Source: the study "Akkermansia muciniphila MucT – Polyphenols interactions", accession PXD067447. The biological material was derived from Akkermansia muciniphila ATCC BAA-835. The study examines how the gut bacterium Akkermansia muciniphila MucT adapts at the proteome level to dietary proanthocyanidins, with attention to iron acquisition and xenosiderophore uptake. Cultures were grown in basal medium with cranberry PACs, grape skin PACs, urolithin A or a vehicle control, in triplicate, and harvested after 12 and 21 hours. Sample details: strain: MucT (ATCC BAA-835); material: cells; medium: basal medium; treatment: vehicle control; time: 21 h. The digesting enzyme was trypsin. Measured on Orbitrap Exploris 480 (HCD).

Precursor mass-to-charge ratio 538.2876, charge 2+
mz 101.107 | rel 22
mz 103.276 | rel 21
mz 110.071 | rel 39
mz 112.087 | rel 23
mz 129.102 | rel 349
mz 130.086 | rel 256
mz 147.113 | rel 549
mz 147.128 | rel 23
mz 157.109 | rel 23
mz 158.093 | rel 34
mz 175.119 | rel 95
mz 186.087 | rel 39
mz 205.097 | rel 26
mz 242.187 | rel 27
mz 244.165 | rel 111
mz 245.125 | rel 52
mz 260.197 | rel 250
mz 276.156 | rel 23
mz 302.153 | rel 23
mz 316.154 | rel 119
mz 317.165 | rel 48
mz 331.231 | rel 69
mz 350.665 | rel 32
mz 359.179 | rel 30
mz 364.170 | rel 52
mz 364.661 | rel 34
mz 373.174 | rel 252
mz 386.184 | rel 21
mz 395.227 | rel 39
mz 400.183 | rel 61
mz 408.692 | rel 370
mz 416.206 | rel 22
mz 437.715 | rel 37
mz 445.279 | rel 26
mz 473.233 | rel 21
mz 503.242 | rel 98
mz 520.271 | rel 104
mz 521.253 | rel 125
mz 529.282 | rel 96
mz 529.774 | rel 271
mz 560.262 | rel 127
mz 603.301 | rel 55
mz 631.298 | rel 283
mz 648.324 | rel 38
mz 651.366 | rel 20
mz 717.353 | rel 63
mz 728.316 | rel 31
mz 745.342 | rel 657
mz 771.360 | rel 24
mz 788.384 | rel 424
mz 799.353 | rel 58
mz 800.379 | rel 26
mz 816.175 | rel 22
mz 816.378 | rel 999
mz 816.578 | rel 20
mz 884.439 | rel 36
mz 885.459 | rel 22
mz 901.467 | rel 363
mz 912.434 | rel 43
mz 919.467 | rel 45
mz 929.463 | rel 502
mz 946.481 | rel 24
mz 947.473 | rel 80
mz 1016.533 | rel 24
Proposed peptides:
1) RMAGSGANALK (99%)
Formula: C43H78N16O14S
Calculated monoisotopic mass: 1074.5604 Da
Share of listed intensity explained: 84%
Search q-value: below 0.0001
Organism: Akkermansia muciniphila
Order taken from the database: M2-G4
Assigned peaks: 101.107 [Imm-K], 112.087 [Imm-R-NH3], 129.102 [y1-H2O], 130.086 [y1-NH3], 147.113 [y1], 158.093 [int AN-CO], 186.087 [int AN], 242.187 [y2-H2O], 260.197 [y2], 316.154 [b7++], 331.231 [y3], 364.170 [b8-H2O++], 364.661 [b8-NH3++], 373.174 [b8++], 400.183 [b9-NH3++], 408.692 [b9++], 416.206 [b4], 445.279 [y4], 503.242 [b5], 529.282 [precursor-H2O++], 529.774 [precursor-NH3++], 560.262 [b6], 603.301 [a7], 631.298 [b7], 728.316 [b8-NH3], 745.342 [b8], 788.384 [a9], 799.353 [b9-NH3], 816.378 [b9], 901.467 [a10], 912.434 [b10-NH3], 919.467 [y10], 929.463 [b10]